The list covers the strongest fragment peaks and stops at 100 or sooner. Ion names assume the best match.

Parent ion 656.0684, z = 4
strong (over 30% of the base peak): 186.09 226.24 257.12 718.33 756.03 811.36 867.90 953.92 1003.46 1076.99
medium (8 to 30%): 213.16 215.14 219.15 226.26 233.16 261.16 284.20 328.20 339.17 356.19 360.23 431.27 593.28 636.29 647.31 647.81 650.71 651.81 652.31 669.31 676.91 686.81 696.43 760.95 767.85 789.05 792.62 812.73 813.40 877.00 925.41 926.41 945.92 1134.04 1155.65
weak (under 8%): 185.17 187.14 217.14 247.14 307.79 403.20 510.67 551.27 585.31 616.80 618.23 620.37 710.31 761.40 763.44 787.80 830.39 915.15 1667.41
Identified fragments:
mz,ion
185.17,int VL-28
186.09,b2
213.16,int VL
219.15,int FV-28
233.16,int LF-28
247.14,int FV
257.12,b3
261.16,int LF
284.20,int AVL
328.20,a4
339.17,b4-17
356.19,b4
360.23,int VLF
403.20,y3
431.27,int AVLF
593.28,y9(2+)
636.29,y16(3+)
651.81,p-17(4+)
669.31,y17(3+)
718.33,y18(3+)
756.03,y19(3+)
767.85,y12(2+)
789.05,y20(3+)
811.36,y13(2+)
812.73,y21(3+)
867.90,y14(2+)
925.41,y15(2+)
953.92,y16(2+)
1003.46,y17(2+)
1076.99,y18(2+)
Match: GQAVLFVGDLSYADRYPNHDNNR
Posterior probability: 0.99
Precursor error: +1.0 ppm
Bond coverage: 12 of 22
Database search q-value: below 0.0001
Order not fixed by the main ion series: G1-Q2, Y12-D14, R15-D20, N21-R23

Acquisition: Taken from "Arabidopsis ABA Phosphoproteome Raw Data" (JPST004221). Source organism: Arabidopsis thaliana. Peptides were generated by digestion with trypsin. The spectra come from Q Exactive, and fragmentation was by HCD.